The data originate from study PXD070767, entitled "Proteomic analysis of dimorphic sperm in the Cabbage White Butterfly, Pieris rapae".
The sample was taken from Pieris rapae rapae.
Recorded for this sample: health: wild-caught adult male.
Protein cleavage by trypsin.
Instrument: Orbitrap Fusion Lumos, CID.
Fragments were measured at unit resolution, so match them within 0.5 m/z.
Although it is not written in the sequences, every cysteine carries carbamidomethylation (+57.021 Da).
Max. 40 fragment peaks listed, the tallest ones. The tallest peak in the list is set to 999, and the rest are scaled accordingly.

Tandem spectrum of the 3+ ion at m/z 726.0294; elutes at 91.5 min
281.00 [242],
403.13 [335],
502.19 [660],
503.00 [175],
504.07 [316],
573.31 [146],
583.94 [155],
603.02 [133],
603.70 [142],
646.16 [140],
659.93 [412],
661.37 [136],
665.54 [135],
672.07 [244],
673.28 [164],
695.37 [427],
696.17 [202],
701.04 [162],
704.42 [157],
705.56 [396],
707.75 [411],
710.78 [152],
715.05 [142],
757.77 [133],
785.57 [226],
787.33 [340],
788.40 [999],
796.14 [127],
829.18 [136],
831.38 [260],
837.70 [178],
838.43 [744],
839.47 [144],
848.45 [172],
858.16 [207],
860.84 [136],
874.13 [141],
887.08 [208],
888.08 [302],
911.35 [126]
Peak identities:
788.40: b15++
502.19: y4
695.37: b13++
659.93: b12++
787.33: y7
403.13: y3
831.38: b7-H2O
837.70: b16++
503.00: y4 M+1
603.70: b11++
757.77: y15++
Interpretation: HPIEWGEAVEGLADAVVNNR - 90%
Chemical formula: C95H146N28O31
Theoretical neutral mass: 2175.0709 Da
Precursor error: -2.1 ppm
Share of listed intensity explained: 40%
Bond coverage: 7 of 19
Observed mass: 2175.066 Da
Order not shown by the fragments: H1-W5, G6-G11, D14-A15, N18-R20